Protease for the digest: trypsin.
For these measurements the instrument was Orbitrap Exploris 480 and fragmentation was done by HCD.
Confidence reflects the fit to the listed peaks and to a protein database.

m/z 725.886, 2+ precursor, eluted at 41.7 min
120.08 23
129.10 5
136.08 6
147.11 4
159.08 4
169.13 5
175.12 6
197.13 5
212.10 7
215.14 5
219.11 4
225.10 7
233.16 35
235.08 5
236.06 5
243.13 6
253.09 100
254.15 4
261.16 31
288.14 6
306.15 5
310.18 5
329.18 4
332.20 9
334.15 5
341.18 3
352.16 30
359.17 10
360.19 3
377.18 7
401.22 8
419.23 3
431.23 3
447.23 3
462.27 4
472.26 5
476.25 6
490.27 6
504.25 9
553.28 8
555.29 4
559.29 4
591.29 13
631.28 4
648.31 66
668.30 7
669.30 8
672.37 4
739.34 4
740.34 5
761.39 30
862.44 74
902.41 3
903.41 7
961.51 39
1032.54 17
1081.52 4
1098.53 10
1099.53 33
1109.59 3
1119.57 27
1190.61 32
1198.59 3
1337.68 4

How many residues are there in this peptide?
Residues: 16.

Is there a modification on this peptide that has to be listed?
Nope.

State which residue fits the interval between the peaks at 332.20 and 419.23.
Gap of 87.03 observed, consistent with residue mass 87.03 for serine (S).

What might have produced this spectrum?
IFASAVTIGSGGSAGR
Conf.: 99%
Alternative assignments: none in contention

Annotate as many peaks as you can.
{"862.44": "y10", "648.31": "y8", "961.51": "y11", "233.16": "a2", "1190.61": "y14", "261.16": "b2", "761.39": "y9", "1119.57": "y13", "120.08": "Imm-F", "1032.54": "y12", "591.29": "y7", "332.20": "b3", "504.25": "y6", "401.22": "b4-H2O", "377.18": "internal FASA", "175.12": "y1", "490.27": "b5", "288.14": "internal FAS-H2O", "197.13": "internal TI-H2O", "306.15": "internal FAS", "472.26": "b5-H2O", "215.14": "internal TI", "631.28": "y8-NH3", "462.27": "a5", "219.11": "internal FA", "1337.68": "y15", "672.37": "b7-H2O", "329.18": "internal ASAV", "159.08": "internal AS", "419.23": "b4", "447.23": "y5"}

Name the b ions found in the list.
b2, b3, b4 and b5.

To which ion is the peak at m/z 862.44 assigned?
m/z 862.44 is assigned as y10, that is, the last 10 residues (TIGSGGSAGR), charge 1+.